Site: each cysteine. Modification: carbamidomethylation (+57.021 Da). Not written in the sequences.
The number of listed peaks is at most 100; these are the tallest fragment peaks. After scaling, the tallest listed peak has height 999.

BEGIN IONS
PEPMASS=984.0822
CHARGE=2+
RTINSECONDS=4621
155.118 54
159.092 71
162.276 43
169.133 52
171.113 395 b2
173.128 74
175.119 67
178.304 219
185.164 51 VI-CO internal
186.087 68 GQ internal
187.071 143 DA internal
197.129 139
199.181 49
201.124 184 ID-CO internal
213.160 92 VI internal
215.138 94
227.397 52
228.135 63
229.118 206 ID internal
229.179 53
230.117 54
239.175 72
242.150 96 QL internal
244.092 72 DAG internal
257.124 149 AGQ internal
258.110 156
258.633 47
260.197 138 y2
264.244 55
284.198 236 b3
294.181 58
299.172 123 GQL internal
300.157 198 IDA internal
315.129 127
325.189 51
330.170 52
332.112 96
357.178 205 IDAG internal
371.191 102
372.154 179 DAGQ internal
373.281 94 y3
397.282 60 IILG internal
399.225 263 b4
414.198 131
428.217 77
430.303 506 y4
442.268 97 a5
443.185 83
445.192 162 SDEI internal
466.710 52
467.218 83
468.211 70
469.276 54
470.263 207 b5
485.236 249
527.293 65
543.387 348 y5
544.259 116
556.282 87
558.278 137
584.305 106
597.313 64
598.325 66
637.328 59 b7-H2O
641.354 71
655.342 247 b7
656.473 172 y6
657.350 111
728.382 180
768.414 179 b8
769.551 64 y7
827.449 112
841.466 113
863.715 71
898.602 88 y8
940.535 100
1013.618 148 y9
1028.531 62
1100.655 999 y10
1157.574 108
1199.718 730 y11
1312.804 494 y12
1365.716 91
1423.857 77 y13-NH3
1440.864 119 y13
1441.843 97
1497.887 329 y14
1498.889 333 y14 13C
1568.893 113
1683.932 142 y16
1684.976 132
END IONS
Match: AVIDAGQLVSDEIILGLIK
Confidence: high
Formula: C89H155N21O28
Calculated monoisotopic mass: 1966.1350 Da
Precursor error: +7.5 ppm
Matched intensity: 64%
Cleavages seen: 16 of 18
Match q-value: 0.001
Order not fixed by the main ion series: A1-V2, I18-K19

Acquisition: Conditions of this sample: organism: Diploria labyrinthiformis; material: coral nubbin (tissue with skeleton). The digest was prepared with trypsin. Instrument: Orbitrap Fusion Lumos.